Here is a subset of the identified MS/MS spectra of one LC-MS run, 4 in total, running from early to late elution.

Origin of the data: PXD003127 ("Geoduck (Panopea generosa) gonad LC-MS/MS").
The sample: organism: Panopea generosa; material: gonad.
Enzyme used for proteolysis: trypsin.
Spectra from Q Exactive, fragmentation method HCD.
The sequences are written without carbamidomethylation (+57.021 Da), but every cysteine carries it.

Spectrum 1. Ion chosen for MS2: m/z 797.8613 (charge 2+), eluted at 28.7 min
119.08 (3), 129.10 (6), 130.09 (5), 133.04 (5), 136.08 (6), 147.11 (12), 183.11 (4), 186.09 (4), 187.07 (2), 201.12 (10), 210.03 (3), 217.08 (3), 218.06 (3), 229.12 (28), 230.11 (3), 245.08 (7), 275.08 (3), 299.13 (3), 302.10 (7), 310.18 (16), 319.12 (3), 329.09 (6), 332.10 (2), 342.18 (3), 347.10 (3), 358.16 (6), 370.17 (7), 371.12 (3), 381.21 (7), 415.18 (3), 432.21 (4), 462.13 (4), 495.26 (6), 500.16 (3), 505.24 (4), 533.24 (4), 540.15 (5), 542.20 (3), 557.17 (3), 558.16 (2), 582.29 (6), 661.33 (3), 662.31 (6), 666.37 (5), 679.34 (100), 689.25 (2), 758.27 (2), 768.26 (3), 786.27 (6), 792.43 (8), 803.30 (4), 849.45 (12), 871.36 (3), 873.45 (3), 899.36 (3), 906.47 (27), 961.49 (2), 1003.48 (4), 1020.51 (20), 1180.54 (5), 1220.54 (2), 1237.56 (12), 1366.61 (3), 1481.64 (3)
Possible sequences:
* VDQGCEGGLPSNAYK (confidence 99%)
Explained peaks:
y1 147.11
y2 310.18
y3 381.21
y4 495.26
y5 582.29
y6 679.34
y7 792.43
y8 849.45
y9 906.47
b6 689.25
b8 803.30
y1-H2O 129.10
y1-NH3 130.09
y6-H2O 661.33
y6-NH3 662.31
b5-H2O 542.20
b8-NH3 786.27
b9-NH3 899.36
internal QG 186.09
internal EG 187.07
internal GC 218.06
internal PSN 299.13
internal GCE-H2O 329.09
internal GCE 347.10
internal PSNA 370.17
internal PSNAY 533.24
imm(C(cam)) 133.04
imm(Y) 136.08

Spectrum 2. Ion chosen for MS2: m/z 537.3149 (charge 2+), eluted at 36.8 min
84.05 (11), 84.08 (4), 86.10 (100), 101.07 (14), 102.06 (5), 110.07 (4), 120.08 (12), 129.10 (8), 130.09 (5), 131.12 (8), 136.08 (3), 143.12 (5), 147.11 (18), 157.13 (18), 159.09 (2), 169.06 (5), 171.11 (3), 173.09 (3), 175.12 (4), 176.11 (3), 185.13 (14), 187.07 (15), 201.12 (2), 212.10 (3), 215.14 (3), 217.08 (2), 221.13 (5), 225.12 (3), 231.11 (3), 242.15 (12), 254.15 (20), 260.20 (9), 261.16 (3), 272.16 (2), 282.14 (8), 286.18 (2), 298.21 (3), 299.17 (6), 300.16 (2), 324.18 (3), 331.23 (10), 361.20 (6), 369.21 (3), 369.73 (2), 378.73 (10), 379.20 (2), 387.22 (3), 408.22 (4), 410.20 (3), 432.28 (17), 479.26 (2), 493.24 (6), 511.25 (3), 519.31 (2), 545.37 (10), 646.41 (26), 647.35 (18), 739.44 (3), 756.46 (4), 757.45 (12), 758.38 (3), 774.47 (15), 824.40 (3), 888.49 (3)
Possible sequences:
* EGIQTITALK (confidence 99%)
Explained peaks:
y1 147.11
y2 260.20
y3 331.23
y4 432.28
y5 545.37
y6 646.41
y7 774.47
b2 187.07
b3 300.16
y1-H2O 129.10
y1-NH3 130.09
y7-H2O 756.46
y7-NH3 757.45
y7-H2O++ 378.73
b2-H2O 169.06
b3-H2O 282.14
b4-H2O 410.20
b5-H2O 511.25
a1 102.06
a3 272.16
internal GI-CO 143.12
internal AL-CO 157.13
internal GI 171.11
internal TA 173.09
internal AL 185.13
internal TI 215.14
internal IQ 242.15
internal ITA 286.18
internal GIQ 299.17
internal TITA 387.22
imm(E-H2O) 84.05
imm(K-NH3) 84.08
imm(L/I) 86.10
imm(Q) 101.07

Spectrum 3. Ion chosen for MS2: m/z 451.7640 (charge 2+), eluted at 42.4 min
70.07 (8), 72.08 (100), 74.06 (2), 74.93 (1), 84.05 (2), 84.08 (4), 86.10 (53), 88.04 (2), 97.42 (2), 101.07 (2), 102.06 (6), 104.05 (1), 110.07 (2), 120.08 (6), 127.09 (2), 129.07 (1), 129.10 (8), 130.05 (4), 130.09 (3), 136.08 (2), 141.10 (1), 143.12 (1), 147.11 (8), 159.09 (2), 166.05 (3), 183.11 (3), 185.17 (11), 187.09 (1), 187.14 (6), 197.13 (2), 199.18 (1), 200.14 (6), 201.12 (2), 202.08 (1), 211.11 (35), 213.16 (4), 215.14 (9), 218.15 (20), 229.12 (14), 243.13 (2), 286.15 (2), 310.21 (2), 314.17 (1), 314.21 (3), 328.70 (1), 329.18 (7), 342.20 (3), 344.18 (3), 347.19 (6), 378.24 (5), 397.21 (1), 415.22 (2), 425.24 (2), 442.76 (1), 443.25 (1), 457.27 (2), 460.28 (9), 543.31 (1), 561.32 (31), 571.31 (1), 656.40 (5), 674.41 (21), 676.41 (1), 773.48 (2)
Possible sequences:
* [+42.0106]-SVLTLEAK (confidence 99%)
Explained peaks:
y1 147.11
y2 218.15
y3 347.19
y4 460.28
y5 561.32
y6 674.41
y7 773.48
b1 130.05
b2 229.12
b3 342.20
b4 443.25
y1-H2O 129.10
y1-NH3 130.09
y2-H2O 200.14
y3-H2O 329.18
y5-H2O 543.31
y6-H2O 656.40
y6-H2O++ 328.70
y7-H2O++ 378.24
b2-H2O 211.11
b4-H2O 425.24
a1 102.06
a2 201.12
a3 314.21
precursor-H2O++ 442.76
internal VL-CO 185.17
internal LT-CO 187.14
internal LT-H2O 197.13
internal VL 213.16
internal LT 215.14
internal LE 243.13
internal LEA 314.17
internal TLE 344.18
internal TLEA 415.22
internal LTLE 457.27
imm(V) 72.08
imm(T) 74.06
imm(E-H2O) 84.05
imm(K-NH3) 84.08
imm(L/I) 86.10

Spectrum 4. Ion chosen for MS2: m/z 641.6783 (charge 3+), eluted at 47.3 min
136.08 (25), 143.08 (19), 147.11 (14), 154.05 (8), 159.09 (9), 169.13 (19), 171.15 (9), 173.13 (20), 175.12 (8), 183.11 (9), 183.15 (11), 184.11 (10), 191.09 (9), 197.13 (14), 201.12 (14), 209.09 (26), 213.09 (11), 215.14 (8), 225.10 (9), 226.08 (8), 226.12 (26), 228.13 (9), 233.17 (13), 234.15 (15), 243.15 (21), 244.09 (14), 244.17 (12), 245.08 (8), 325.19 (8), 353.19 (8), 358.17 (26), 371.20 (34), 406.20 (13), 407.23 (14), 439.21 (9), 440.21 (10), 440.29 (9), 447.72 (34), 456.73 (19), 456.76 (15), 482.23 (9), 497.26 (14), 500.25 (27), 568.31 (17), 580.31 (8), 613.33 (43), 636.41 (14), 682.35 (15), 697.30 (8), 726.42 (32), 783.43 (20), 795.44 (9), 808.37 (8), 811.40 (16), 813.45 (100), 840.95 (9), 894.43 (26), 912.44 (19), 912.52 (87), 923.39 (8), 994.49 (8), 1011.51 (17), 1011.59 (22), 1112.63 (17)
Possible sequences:
* NKDPINETVVELLSHSK (confidence 99%)
Explained peaks:
y1 147.11
y2 234.15
y3 371.20
y7 813.45
y7++ 407.23
y8 912.52
y8++ 456.76
y9 1011.59
y10 1112.63
y14++ 783.43
y15++ 840.95
b2 243.15
b3 358.17
b5 568.31
b6 682.35
b7 811.40
b7++ 406.20
b8 912.44
b8++ 456.73
b9 1011.51
y3-H2O 353.19
y7-H2O 795.44
b2-NH3 226.12
b8-H2O 894.43
b8-H2O++ 447.72
b9-NH3 994.49
b9-H2O++ 497.26
internal TV-CO 173.13
internal TV-H2O 183.11
internal TV 201.12
internal DP 213.09
internal SH 225.10
internal NE-H2O 226.08
internal IN 228.13
internal NE 244.09
internal PIN 325.19
internal DPIN 440.21